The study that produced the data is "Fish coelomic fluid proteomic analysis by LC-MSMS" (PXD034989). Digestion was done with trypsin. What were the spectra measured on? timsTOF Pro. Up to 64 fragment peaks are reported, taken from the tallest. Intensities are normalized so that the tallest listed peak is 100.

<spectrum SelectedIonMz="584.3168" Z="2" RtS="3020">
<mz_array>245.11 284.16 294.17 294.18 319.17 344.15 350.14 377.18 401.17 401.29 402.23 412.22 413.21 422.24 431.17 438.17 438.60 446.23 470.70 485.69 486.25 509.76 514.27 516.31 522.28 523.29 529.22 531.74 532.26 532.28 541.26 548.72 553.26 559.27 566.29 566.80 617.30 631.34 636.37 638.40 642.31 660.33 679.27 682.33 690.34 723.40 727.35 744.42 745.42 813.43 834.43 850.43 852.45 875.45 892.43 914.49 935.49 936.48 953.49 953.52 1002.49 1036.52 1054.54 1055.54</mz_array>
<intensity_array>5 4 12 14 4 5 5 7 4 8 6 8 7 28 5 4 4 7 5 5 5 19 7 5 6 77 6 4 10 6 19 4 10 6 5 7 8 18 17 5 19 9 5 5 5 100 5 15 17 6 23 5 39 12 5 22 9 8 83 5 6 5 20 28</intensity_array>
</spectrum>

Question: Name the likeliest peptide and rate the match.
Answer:
#1 LTTESITGAFK: 0.99

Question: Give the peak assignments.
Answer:
- y2+, 294.18
- int. TGAF, 377.18
- y4+, 422.24
- y5+, 523.29
- b5+, 532.26
- y6+, 636.37
- y7+, 723.40
- y8-H2O+, 834.43
- y8+, 852.45
- y9+, 953.49
- y10-H2O+, 1036.52
- y10+, 1054.54